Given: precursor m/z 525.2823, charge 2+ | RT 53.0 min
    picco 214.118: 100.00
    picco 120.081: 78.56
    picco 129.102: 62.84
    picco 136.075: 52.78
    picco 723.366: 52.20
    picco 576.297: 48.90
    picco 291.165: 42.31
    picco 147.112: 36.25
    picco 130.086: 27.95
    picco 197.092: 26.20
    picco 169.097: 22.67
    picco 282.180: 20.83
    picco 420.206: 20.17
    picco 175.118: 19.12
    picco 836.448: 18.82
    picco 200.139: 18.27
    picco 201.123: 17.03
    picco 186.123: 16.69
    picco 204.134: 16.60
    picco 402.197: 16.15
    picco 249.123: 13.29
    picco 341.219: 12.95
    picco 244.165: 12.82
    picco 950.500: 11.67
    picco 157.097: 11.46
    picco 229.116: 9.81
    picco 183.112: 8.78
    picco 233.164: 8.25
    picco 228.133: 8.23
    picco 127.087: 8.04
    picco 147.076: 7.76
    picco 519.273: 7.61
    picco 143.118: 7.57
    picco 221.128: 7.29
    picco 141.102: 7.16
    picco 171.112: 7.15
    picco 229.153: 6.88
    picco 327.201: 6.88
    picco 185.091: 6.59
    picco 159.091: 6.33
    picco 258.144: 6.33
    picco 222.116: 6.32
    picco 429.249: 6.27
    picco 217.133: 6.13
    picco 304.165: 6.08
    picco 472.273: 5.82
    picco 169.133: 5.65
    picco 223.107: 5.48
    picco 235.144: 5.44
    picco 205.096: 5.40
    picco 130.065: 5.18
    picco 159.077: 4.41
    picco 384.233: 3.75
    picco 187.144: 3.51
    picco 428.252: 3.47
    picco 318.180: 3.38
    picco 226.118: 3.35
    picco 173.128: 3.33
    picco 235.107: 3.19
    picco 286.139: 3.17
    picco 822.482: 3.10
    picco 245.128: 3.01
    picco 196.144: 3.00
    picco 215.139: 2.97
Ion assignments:
  147.112 y1
  204.134 y2
  291.165 y3
  420.206 y4
  519.273 y5
  576.297 y6
  723.366 y7
  836.448 y8
  950.500 y9
  214.118 b2
  327.201 b3
  129.102 y1-H2O
  130.086 y1-NH3
  402.197 y4-H2O
  197.092 b2-NH3
  186.123 a2
  157.097 int. GV
  200.139 int. NI-CO
  201.123 int. VE-CO
  205.096 int. FG
  228.133 int. NI
  229.116 int. VE
  286.139 int. GVE
  304.165 int. FGV
  318.180 int. IFG
  120.081 imm(F)
Top candidate: VNIFGVESGK
Certainty: 99%
Share of listed intensity explained: 67%
Cleavages seen: 9 of 9
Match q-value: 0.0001
Protein: Superkiller complex protein 8 (Skic8, Q9ERF3)
Location: 130-139
Species: Mus musculus

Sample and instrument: This sample is of Mus musculus origin. Experimental condition: material: male germ cells; fraction: fraction 3. Proteins were subjected to digestion with trypsin. Acquisition: HCD on Q Exactive HF.